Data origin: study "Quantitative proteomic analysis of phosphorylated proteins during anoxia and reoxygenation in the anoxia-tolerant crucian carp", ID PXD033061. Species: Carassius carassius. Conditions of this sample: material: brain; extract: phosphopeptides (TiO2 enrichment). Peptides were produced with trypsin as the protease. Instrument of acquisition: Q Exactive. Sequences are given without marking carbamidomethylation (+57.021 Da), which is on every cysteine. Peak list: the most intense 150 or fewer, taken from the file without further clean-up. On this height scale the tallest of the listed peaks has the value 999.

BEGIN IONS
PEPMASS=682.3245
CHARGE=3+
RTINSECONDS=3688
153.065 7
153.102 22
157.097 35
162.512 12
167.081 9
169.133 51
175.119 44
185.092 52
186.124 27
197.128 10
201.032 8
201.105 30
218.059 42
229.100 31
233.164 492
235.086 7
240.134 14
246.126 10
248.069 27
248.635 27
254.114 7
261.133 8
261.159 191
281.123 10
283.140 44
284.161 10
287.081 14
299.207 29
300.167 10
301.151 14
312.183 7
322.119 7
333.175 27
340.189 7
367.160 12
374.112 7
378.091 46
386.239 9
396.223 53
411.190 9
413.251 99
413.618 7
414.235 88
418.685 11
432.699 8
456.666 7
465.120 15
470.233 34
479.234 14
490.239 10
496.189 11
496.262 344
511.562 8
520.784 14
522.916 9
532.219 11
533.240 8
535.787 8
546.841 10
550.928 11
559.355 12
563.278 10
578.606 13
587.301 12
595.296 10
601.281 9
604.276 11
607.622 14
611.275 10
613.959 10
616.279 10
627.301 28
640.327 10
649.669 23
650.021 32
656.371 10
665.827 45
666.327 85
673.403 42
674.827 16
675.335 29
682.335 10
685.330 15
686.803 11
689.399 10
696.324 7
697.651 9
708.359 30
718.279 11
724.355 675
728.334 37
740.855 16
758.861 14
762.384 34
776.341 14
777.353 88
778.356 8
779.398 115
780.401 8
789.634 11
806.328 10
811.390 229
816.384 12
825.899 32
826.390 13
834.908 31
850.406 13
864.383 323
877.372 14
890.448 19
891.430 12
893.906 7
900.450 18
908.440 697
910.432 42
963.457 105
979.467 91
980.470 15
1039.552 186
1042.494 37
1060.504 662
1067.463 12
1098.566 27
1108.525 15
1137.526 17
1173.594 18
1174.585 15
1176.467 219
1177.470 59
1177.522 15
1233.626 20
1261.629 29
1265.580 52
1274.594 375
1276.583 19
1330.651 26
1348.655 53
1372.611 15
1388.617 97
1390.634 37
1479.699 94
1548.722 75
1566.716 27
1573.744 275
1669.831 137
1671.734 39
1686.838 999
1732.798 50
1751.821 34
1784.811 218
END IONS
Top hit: FILGKNPS[+79.9663]EAPSPMPSHR, very strong, 99%
Modified residues: phosphorylation on S8
Formula: C87H138N25O28PS
Theoretical neutral mass: 2043.9601 Da
Precursor mass error: -4.1 ppm
Explained intensity: 57%
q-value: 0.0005
Neutral mass: 2043.952 Da
Annotated peaks: 1686.838 [y16-H3PO4], 908.440 [y8], 724.355 [y6], 233.164 [a2], 1274.594 [y12-H3PO4], 496.262 [y4], 1573.744 [y15-H3PO4], 811.390 [y7], 1784.811 [y16], 261.159 [b2], 1039.552 [b10-H3PO4], 413.251 [b4-H2O], 979.467 [y9], 185.092 [int PS], 175.119 [y1], 673.403 [b6], 1671.734 [y15], 157.097 [int PS-CO], 229.100 [int PM], 201.105 [int PM-CO], 299.207 [int LGK], 627.301 [y5], 186.124 [int GK], 248.635 [y4++], 649.669 [p-H3PO4+++], 1137.526 [b10], 980.470 [y9 isotope], 1108.525 [y10], 479.234 [y4-NH3], 559.355 [b5], 656.371 [b6-NH3], 490.239 [y9++], 300.167 [int GKN], 167.081 [int PS-H2O]